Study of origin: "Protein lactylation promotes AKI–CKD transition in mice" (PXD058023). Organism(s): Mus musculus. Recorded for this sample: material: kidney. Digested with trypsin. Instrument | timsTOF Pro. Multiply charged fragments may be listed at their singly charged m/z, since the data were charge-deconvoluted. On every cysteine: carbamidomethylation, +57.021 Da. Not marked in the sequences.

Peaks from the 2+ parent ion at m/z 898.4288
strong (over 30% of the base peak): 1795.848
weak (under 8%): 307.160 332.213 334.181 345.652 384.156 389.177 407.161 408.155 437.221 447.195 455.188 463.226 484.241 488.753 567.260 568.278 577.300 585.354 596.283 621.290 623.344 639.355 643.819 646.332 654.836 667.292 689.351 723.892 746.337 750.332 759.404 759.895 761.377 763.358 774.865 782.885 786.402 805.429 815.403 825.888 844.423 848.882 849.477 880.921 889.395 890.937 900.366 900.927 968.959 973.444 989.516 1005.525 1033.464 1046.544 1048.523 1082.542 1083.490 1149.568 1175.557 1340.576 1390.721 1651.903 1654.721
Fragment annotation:
407.161  b3
621.290  b4
750.332  b5
774.865  b13²⁺
989.516  y9
1046.544  y10
1083.490  b8
1175.557  y11
1795.848  precursor
Candidate: YDQK[hydroxyisobutyryl]EGYLHIGGTTQ, probability 40%